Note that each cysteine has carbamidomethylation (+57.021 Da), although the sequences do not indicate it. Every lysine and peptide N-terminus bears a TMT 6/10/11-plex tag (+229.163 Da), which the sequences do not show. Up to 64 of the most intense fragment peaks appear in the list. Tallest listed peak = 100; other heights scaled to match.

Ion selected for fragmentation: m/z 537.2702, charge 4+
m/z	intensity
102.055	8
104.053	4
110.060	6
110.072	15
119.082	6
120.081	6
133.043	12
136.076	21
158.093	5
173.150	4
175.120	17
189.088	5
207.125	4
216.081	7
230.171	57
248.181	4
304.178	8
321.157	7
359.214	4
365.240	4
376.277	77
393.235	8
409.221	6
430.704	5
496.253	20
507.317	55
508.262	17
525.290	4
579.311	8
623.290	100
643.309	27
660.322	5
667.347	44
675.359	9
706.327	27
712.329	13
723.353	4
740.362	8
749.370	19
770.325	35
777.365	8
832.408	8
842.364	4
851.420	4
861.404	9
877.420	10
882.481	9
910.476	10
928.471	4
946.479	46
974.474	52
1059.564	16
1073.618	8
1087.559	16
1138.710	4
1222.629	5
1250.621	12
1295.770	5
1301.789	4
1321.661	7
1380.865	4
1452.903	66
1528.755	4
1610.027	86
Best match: HEM(ox)PPHIYAISESAYR (confidence 0.98)
Modifications: oxidation on M3
Elemental formula: C93[13C]4H145N24[15N]O28S
Theoretical neutral mass: 2145.0516 Da
Error: +0.0 ppm
Explained intensity: 35%
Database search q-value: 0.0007
Source protein: Myosin-10 (MYH10, P35580)
Location: 148-163
Protein's organism: Homo sapiens
Residues whose order the peaks leave open: H1-M3, P5-H6, S11-E12, A14-Y15
Fragment matches: 175.12 (y(1)); 409.22 (y(3)); 496.25 (y(4)); 712.33 (y(6)); 643.31 (b(3)); 740.36 (b(4)); 974.47 (b(6)); 1087.56 (b(7)); 1250.62 (b(8)); 1321.66 (b(9)); 158.09 (y(1)-NH3); 321.16 (y(2)-NH3); 579.31 (b(3)-CH4SO); 910.48 (b(6)-CH4SO); 946.48 (a(6)); 1059.56 (a(7)); 1222.63 (a(8)); 102.06 (immonium E); 104.05 (immonium M); 110.07 (immonium H); 136.08 (immonium Y); 230.17 (tag ion)

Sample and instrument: Taxonomy: Homo sapiens. Sample conditions: strain: iPSC line with NKX2-1 GFP and SFTPC tdTomato reporters; material: iPSC-derived alveolar epithelial type 2 cells; genotype: doxycycline-inducible KRAS G12D in AAVS1; extract: whole proteome; tmt mix: doxycycline vs vehicle. Protein digestion was performed with trypsin. The spectra were recorded on Q Exactive HF-X. Multiply charged fragments may be listed at their singly charged m/z, since the data were charge-deconvoluted.